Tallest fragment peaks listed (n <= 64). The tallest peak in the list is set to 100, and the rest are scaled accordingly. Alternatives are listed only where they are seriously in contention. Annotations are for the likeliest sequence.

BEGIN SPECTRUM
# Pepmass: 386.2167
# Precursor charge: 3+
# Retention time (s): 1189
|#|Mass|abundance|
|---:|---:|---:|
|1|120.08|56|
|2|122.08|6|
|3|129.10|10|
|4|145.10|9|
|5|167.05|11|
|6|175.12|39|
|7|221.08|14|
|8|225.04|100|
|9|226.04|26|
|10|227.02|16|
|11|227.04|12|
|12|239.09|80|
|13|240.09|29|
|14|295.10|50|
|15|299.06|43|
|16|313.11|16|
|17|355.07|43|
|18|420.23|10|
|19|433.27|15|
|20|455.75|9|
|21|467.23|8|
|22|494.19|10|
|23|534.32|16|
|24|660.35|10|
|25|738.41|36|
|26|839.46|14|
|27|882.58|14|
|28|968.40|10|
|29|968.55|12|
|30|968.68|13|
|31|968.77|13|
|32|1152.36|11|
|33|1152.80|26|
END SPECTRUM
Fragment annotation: 433.27 -> y(4), 534.32 -> y(5), 738.41 -> y(7), 839.46 -> y(8), 420.23 -> y(8)²⁺, 455.75 -> y(9)²⁺, 129.10 -> y(1)-H2O, 120.08 -> imm. F
Putative peptide: VFATGFTAKSK [secure, 99%]
Modifications: none
Calculated mass: 1155.6288 Da
Error: -0.5 ppm
Intensity explained: 21%
Backbone bonds with an ion: 5 of 10
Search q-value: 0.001
Observed mass: 1155.628 Da

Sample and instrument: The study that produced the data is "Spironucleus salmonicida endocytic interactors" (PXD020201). The sample was obtained from Spironucleus salmonicida. Native anti-HA co-immunoprecipitation from wild-type and HA-CHC transgenic S. salmonicida trophozoites without cross-linking; SDS-PAGE, Instant blue staining, in-gel trypsin digestion; label-free LC-MS/MS on Orbitrap Fusion Lumos; Scaffold spectral-count filtering. Recorded for this sample: extract: native anti-HA co-immunoprecipitation eluate. Proteolysis was carried out with trypsin. The mass spectrometer was Orbitrap Fusion Lumos.